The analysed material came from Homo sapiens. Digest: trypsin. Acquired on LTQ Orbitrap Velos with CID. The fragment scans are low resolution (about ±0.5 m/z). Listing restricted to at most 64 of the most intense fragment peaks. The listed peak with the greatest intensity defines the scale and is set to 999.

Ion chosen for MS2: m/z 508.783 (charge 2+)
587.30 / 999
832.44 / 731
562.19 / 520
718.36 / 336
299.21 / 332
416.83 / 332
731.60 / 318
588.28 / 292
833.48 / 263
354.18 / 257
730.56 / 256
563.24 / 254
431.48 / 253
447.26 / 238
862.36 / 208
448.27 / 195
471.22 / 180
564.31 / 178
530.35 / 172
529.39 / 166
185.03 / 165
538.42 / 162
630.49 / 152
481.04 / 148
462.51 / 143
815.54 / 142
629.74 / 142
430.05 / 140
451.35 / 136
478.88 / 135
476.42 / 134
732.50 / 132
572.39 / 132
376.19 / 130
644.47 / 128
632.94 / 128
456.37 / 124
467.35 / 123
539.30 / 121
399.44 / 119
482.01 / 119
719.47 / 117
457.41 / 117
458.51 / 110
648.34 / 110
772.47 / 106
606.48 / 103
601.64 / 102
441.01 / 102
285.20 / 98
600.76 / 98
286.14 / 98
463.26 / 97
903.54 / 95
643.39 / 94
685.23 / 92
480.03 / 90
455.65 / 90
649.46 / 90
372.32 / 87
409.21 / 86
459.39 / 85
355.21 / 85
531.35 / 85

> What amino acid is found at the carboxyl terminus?
Lysine, symbol K.

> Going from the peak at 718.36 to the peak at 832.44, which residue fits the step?
gap=114.08; residue=asparagine (N); residue mass=114.04

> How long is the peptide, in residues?
Residue count: 9.

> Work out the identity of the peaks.
y5+ (587.30) | y6+ +M (718.36) | y7+ +N (832.44) | y7++ (416.83) | y8+ +A (903.54) | b2+ +LA (185.03) | b3+ +N (299.21) | b6+ +MVN (643.39) | y4-NH3+ (471.22) | y5+ iso1 (588.28) | y6+ iso1 (719.47) | y7+ iso1 (833.48)

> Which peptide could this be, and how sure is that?
LANMVNNLK (0.99)

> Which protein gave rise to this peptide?
E3 ubiquitin-protein ligase TRIM21 (TRIM21, P19474), residues 69 to 77.

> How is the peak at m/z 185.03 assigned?
For m/z 185.03, the assignment is b2+: the first 2 residues (LA), charge 1+.

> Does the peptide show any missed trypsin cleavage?
There are none.

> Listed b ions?
b2, b3 and b6.